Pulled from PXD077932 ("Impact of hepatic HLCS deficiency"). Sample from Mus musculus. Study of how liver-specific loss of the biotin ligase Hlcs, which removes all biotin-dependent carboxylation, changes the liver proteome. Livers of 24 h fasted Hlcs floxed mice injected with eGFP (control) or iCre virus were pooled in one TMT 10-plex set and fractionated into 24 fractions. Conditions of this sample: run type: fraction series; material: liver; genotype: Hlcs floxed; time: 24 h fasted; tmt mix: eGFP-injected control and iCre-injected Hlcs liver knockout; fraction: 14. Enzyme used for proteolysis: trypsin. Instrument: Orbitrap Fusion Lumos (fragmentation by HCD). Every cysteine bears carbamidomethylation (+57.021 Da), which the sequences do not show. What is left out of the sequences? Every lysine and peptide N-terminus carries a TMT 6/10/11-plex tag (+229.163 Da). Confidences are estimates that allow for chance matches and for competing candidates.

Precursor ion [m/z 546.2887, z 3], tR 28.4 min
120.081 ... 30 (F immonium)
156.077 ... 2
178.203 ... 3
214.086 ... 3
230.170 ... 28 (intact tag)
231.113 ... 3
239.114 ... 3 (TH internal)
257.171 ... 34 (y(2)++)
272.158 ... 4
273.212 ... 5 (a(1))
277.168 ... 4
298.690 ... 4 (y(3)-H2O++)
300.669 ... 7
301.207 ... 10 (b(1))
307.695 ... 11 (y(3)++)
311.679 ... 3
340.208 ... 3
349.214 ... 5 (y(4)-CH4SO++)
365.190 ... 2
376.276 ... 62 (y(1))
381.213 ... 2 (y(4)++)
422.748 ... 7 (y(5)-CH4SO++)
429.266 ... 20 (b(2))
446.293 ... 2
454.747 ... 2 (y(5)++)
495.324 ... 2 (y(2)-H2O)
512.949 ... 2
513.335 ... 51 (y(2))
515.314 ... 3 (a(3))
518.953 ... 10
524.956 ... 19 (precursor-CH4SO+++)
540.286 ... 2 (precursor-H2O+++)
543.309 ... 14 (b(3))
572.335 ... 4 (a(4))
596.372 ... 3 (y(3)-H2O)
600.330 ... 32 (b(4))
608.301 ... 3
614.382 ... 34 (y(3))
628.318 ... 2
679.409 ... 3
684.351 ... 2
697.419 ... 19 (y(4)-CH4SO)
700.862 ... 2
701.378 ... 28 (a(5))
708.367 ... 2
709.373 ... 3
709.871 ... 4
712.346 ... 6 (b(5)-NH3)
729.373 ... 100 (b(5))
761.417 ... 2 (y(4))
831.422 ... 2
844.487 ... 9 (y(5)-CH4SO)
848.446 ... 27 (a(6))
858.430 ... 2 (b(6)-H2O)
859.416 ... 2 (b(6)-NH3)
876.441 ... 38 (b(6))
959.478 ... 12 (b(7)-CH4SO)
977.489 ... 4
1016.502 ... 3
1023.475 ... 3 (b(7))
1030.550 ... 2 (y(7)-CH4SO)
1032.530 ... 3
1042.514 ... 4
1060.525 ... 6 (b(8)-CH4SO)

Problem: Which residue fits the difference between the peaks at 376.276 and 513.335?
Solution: With a residue mass of 137.059, histidine (H) matches the gap of 137.059.

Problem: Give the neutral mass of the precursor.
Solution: 1635.844 Da, which is the difference m/z − 1.00728 multiplied by 3.

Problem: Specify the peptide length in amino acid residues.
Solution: 10 residues long.

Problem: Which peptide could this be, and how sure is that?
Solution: AQNGEFM(+15.99)THK
Estimated confidence: 99%

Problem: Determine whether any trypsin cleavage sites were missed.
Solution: None present.

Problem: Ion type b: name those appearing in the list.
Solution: b1, b2, b3, b4, b5, b6 and b7.